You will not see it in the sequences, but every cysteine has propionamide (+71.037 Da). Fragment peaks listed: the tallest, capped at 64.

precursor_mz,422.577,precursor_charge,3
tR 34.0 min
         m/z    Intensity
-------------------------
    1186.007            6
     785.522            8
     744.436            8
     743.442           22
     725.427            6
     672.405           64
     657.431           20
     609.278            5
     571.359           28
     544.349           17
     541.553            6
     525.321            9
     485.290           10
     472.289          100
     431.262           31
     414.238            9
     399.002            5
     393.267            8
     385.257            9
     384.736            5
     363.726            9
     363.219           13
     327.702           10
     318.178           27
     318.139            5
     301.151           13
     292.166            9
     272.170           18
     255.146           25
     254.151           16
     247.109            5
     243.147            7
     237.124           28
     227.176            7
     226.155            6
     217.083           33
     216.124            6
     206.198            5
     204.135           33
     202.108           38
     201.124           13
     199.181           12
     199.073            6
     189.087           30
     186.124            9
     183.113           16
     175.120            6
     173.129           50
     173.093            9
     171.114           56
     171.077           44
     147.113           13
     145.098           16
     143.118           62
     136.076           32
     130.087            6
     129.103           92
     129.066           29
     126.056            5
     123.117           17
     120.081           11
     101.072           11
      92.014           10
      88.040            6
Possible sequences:
- TDTYKLILNGK (99%)
Chemical formula: C57H96N14O18
Calculated monoisotopic mass: 1264.7027 Da
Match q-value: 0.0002
Organism: Streptococcus sp.
Identified fragments: 129.103 -> y_1-H2O | 217.083 -> b_2 | 204.135 -> y_2 | 136.076 -> imm Y | 431.262 -> y_4 | 189.087 -> a_2 | 318.178 -> y_3 | 657.431 -> y_6 | 544.349 -> y_5 | 301.151 -> y_3-NH3 | 147.113 -> y_1 | 414.238 -> y_4-NH3 | 525.321 -> y_9++ | 186.124 -> y_2-H2O | 393.267 -> y_7++ | 785.522 -> y_7 | 199.073 -> b_2-H2O | 130.087 -> y_1-NH3 | 88.040 -> imm D

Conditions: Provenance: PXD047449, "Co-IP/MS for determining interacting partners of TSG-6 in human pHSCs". The sample was taken from Homo sapiens. The sample: material: primary hepatic stellate cells; treatment: vehicle (PBS); time: 1 h; extract: anti-His tag co-immunoprecipitation. The digestion used trypsin. Instrument: Orbitrap Fusion, HCD.